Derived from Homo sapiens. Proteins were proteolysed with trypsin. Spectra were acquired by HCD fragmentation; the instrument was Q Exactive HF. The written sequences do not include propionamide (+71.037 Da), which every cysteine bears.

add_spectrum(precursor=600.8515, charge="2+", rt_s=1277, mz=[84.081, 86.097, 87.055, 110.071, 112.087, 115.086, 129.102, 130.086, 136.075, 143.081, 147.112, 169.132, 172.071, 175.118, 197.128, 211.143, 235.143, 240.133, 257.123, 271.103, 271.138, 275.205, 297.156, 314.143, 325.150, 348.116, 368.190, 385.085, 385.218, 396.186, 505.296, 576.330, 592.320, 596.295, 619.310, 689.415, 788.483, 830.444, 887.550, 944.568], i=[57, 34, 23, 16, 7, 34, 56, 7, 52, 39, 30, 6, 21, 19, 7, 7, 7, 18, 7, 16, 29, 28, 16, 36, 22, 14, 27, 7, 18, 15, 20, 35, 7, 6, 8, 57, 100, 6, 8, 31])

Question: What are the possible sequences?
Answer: AANGVVLATEKK
How sure: near certain
Runners-up: nothing close

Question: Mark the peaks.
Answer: y7 = 788.483, y6 = 689.415, immonium K-17 = 84.081, y1-18 = 129.102, b2 = 143.081, b4 = 314.143, y5 = 576.330, immonium L/I = 86.097, a2 = 115.086, y9 = 944.568, y1 = 147.112, internal-NGV = 271.138, y2 = 275.205, immonium N = 87.055, internal-NG = 172.071, y4 = 505.296, b5-17 = 396.186, y8 = 887.550, b3 = 257.123, y1-17 = 130.086

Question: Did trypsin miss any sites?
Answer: missed=1; after K11.

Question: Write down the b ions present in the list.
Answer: b2, b3 and b4.

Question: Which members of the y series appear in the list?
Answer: y1, y2, y4, y5, y6, y7, y8 and y9.

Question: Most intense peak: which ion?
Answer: The ion y7 accounts for m/z 788.483: the last 7 residues (VLATEKK), charge 1+.